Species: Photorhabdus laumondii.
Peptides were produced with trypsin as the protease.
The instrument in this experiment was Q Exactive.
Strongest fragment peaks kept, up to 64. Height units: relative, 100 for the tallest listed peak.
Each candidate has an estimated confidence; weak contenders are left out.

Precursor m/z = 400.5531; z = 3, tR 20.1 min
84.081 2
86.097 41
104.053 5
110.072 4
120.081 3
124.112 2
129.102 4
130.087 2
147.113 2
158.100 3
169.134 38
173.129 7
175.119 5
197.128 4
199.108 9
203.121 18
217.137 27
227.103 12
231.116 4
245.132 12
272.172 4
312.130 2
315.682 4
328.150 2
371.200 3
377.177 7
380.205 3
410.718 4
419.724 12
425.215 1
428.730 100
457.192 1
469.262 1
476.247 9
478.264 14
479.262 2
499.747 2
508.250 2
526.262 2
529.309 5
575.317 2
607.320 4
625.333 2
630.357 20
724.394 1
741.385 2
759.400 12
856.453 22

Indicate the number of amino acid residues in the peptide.
Its length is 10 residues.

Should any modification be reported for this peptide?
No, none.

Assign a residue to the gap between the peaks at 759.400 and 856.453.
Spacing 97.053 -> proline (P), residue mass 97.053.

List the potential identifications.
LMVPETEKPR
Posterior probability: 99%

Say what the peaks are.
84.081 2 imm. K-17
86.097 41 imm. L/I
104.053 5 imm. M
110.072 4 ?
120.081 3 ?
124.112 2 ?
129.102 4 ?
130.087 2 ?
147.113 2 ?
158.100 3 ?
169.134 38 VP-28 internal
173.129 7 ?
175.119 5 y1
197.128 4 VP internal
199.108 9 PE-28 internal
203.121 18 MV-28 internal
217.137 27 a2
227.103 12 PE internal
231.116 4 MV internal
245.132 12 b2
272.172 4 y2
312.130 2 ?
315.682 4 y5(2+)
328.150 2 PET internal
371.200 3 y6-18(2+)
377.177 7 ?
380.205 3 y6(2+)
410.718 4 ?
419.724 12 y7-18(2+)
425.215 1 ?
428.730 100 y7(2+)
457.192 1 PETE internal
469.262 1 y8-18(2+)
476.247 9 ?
478.264 14 y8(2+)
479.262 2 ?
499.747 2 ?
508.250 2 ?
526.262 2 ?
529.309 5 y4
575.317 2 ?
607.320 4 ?
625.333 2 ?
630.357 20 y5
724.394 1 ?
741.385 2 y6-18
759.400 12 y6
856.453 22 y7
Apparently also in the isolation window: SSHITVVVSDR, charge 3, m/z 400.55; its peaks: 312.130 b3; 377.177 y3; 425.215 b4; 476.247 y4; 526.262 b5; 575.317 y5; 625.333 b6; 724.394 b7